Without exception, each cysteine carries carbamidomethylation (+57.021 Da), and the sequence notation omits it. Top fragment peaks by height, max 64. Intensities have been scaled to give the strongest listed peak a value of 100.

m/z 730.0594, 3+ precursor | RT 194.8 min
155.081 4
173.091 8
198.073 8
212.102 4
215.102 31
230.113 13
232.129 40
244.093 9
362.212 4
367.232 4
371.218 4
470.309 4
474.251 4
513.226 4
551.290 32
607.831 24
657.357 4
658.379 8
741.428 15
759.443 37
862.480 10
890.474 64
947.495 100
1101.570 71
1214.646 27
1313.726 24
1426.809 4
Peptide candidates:
- RVTLSTTMGPGLVIDQSSLNV (0.99)
Formula: C93H162N26O32S; Error: -0.3 ppm; Explained intensity: 93%; Bonds covered: 10 of 20; Species: Pseudomonas putida; Neutral mass: 2187.156 Da; Order not fixed by the main ion series: R1-L4, S5-T6, P10-G11, D15-L19, N20-V21
Peak annotations: internal GP 155.081, internal GPG 212.102, y2-17 215.102, y2 232.129, internal DQ 244.093, internal PGLV 367.232, b7-18^2+ 371.218, b4 470.309, b9^2+ 474.251, b11^2+ 551.290, b12^2+ 607.831, b13^2+ 657.357, b6 658.379, b7-18 741.428, b7 759.443, a8 862.480, b8 890.474, b9 947.495, b11 1101.570, b12 1214.646, b13 1313.726, b14 1426.809

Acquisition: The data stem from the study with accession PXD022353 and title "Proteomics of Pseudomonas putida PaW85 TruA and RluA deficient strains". Source species: Pseudomonas putida KT2440. Experimental condition: strain: PaW85 (KT2440 isogenic); material: whole cells; genotype: wild type; medium: M9 glucose + casamino acids; time: mid-log phase. Cleaved with trypsin. Mass spectrometer: LTQ Orbitrap XL.